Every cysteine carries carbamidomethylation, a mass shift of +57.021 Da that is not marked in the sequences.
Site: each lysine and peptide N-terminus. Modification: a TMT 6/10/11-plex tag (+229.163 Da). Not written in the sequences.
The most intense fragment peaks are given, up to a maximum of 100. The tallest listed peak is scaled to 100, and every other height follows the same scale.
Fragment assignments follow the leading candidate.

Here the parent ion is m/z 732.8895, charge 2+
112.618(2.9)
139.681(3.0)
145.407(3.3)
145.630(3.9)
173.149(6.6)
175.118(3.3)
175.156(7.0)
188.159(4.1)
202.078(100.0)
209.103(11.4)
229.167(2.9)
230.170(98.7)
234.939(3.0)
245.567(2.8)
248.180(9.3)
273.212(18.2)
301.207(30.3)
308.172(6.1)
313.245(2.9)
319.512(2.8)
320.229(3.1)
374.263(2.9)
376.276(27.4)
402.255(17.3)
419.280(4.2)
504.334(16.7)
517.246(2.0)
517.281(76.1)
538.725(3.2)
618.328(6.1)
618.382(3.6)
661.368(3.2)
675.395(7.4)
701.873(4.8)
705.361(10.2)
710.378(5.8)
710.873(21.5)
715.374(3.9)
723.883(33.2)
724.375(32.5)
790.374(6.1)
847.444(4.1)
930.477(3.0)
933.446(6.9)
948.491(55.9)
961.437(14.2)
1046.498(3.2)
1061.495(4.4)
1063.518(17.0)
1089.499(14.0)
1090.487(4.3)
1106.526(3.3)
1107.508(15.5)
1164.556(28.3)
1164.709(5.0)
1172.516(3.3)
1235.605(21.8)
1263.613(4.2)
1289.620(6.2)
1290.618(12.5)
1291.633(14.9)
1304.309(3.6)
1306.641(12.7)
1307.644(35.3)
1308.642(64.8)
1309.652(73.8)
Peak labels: 376.276 is y_1 +K | 504.334 is y_2 +Q | 618.382 is y_3 +N | 675.395 is y_4 +G | 847.444 is y_6 +DG | 948.491 is y_7 +T | 1063.518 is y_8 +D | 1164.556 is y_9 +T | 301.207 is b_1 +A | 402.255 is b_2 +T | 517.281 is b_3 +D | 618.328 is b_4 +T | 790.374 is b_6 +DG | 961.437 is b_8 +GN | 1089.499 is b_9 +Q | 930.477 is y_7-H2O | 1046.498 is y_8-NH3 | 273.212 is a_1 | 374.263 is a_2 | 933.446 is a_8 | 723.883 is precursor-H2O++ | 724.375 is precursor-NH3++ | 230.170 is cleaved tag
Candidates, best first: {"ATDTDGGNQK": 0.99}
Mods: only the fixed ones; Molecular formula: C54[13C]8H103N15[15N]2O23; Intensity explained: 50%; Backbone bonds with an ion: 8 of 9; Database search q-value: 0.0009; From protein: S9 family peptidase (EU348_09810, A0A411DM74); Position in protein: 139-148; Specificity: one end was not made by the enzyme

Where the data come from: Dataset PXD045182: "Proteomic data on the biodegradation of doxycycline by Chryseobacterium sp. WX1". The sample under study is from Chryseobacterium sp. P567. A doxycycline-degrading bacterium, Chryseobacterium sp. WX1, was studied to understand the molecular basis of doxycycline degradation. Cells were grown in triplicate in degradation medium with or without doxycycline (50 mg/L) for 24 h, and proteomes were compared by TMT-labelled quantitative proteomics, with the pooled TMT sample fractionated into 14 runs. Recorded for this sample: strain: WX1; material: cells; time: 24 h; medium: doxycycline degradation medium. For digestion, trypsin was used. The spectra come from Orbitrap Exploris 480, and fragmentation was by HCD.